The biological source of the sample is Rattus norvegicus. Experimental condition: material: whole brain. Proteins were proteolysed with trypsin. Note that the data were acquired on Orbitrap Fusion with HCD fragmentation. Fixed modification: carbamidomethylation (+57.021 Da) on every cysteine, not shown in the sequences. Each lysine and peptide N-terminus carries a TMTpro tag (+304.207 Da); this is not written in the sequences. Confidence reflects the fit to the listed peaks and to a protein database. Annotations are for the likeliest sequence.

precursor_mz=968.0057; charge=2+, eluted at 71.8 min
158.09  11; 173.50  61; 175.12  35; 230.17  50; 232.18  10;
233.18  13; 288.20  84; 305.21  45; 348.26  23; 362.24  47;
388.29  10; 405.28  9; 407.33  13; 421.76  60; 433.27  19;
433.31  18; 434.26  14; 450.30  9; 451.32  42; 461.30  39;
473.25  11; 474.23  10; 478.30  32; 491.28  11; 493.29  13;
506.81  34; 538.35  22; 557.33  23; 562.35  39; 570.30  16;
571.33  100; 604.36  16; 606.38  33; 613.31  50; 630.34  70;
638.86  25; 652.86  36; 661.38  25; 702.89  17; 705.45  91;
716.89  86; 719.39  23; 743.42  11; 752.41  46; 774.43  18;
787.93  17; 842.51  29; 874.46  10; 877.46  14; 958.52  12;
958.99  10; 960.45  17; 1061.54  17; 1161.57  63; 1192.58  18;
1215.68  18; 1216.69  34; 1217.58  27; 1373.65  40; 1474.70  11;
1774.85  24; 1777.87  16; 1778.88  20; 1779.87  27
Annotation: 630.34 (y5); 1161.57 (y10); 613.31 (y5-NH3); 362.24 (b1); 305.21 (whole tag); 1373.65 (y12); 461.30 (b2); 562.35 (b3); 175.12 (y1); 433.31 (a2); 774.43 (b5); 1192.58 (b9); 1061.54 (b8); 158.09 (y1-NH3); 1474.70 (y13); 743.42 (y6); 958.99 (prec-H2O(2+)); 874.46 (y7)
Best hit: GVTPDSAEMLPPNFR
Certainty: 0.99
Formula: C79[13C]7H136N20[15N]2O26S; Mass error: +3.9 ppm; Explained intensity: 29%; Backbone bonds with an ion: 8 of 14; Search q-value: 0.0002; Observed mass: 1933.997 Da
Apparently also in the isolation window: GEIDASVPEMEADLR (2+), giving 288.20 (y2); 491.28 (b2); 604.36 (b3); 719.39 (b4); 877.46 (b6); 960.45 (y8); 1217.58 (y11)